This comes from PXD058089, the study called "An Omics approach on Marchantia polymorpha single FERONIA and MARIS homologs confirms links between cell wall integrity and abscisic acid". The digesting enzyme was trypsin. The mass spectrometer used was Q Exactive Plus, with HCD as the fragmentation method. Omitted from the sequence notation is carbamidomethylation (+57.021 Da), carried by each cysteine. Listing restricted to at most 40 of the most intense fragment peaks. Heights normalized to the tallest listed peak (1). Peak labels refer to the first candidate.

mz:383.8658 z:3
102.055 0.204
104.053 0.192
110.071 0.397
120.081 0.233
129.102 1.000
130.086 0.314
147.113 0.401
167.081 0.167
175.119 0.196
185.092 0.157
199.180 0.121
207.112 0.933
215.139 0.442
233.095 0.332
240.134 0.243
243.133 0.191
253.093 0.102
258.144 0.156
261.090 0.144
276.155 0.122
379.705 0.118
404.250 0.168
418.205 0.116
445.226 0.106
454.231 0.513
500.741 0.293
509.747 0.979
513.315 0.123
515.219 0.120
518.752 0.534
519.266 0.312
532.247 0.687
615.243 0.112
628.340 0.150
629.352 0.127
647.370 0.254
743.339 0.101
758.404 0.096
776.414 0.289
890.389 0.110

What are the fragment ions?
147.113	y1
276.155	y2
404.250	y3
647.370	y5
776.414	y6
454.231	y7²⁺
518.752	y8²⁺
243.133	b2
129.102	y1-H2O
130.086	y1-NH3
258.144	y2-H2O
758.404	y6-H2O
379.705	y6-H2O²⁺
445.226	y7-H2O²⁺
509.747	y8-H2O²⁺
215.139	a2
233.095	internal-EM-CO
261.090	internal-EM
102.055	Imm-E
104.053	Imm-M

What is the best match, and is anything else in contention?
* IEMEKDKEK - confident

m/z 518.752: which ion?
m/z 518.752 is y8²⁺: the last 8 residues (EMEKDKEK), charge 2+.

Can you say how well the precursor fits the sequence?
Calc. m/z 383.8655, error +0.7 ppm.